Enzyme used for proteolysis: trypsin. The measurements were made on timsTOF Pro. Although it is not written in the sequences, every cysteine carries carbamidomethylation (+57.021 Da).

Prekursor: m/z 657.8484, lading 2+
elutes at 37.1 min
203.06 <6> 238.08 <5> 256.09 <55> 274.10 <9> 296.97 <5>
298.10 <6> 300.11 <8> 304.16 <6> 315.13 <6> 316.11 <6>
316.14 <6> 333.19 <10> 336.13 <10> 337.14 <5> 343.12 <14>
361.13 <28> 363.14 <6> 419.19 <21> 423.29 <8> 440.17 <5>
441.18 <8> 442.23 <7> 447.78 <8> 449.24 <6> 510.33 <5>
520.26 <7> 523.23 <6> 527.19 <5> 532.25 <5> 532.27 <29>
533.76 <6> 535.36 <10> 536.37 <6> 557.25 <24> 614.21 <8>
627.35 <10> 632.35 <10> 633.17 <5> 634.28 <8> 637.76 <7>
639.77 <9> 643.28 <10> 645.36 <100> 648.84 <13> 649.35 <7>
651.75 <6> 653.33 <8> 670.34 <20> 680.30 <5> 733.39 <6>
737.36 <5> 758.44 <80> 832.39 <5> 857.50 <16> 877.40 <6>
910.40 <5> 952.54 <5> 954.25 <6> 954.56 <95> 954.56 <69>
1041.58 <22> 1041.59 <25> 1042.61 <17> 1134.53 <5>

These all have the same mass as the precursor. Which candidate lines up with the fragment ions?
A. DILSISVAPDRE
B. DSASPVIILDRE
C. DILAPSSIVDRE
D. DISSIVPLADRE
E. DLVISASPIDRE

Option B: DSASPVIILDRE.

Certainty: confident
Annotated peaks:
304.16 y(2)
419.19 y(3)
532.27 y(4)
645.36 y(5)
758.44 y(6)
857.50 y(7)
954.56 y(8)
1041.59 y(9)
203.06 b(2)
274.10 b(3)
361.13 b(4)
557.25 b(6)
670.34 b(7)
627.35 y(5)-H2O
256.09 b(3)-H2O
343.12 b(4)-H2O
440.17 b(5)-H2O
648.84 p-H2O^2
423.29 internal PVII